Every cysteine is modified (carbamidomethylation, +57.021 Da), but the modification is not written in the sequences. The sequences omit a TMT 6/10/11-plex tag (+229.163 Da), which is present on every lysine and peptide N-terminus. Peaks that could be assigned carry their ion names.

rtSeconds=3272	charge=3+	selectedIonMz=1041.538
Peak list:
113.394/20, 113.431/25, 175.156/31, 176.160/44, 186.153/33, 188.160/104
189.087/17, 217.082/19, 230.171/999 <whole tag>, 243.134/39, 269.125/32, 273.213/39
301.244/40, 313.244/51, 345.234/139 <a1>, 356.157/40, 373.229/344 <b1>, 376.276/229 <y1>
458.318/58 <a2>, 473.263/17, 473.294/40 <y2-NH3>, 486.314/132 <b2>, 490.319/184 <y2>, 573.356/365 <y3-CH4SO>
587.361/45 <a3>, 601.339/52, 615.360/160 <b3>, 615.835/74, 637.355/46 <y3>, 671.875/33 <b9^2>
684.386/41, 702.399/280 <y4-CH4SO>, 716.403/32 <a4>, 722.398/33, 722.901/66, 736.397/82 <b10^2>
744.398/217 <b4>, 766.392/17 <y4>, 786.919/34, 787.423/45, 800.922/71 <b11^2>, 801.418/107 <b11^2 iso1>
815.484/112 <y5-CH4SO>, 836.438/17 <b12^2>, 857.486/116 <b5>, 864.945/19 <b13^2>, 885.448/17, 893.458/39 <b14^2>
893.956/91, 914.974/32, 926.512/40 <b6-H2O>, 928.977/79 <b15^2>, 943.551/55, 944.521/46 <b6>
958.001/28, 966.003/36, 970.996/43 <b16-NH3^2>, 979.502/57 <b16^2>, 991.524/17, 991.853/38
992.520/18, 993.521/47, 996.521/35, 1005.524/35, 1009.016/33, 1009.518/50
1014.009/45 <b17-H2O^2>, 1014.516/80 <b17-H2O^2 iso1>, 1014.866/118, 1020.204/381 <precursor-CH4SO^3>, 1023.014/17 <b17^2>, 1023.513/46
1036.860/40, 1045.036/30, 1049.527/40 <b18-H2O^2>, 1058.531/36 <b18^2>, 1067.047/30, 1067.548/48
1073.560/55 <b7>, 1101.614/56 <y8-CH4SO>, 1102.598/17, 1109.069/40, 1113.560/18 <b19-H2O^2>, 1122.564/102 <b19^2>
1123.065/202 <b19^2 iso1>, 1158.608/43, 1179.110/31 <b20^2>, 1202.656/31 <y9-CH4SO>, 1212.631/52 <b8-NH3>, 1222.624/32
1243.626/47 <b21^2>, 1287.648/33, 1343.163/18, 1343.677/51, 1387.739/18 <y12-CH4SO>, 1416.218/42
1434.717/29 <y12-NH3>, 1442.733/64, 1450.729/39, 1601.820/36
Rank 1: E[+14.0157]LEEISERLEEAGGATSAQIEM[+15.9949]NK
Match confidence: 90%
Formula: C125[13C]8H222N32[15N]2O49S
Measured neutral mass: 3121.592 Da

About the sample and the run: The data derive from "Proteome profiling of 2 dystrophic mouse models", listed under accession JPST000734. The sample under study is from Mus musculus. Sample details: strain: C57BL/6 background; material: tibialis anterior muscle; health: mixed: healthy and Duchenne muscular dystrophy models; time: 80 weeks of age; multiplexed genotypes: wild type, mdx, mdx52 (3 mice each); fraction: IEF fraction 31. Enzyme used for proteolysis: trypsin. Instrument: Q Exactive (fragmentation by HCD).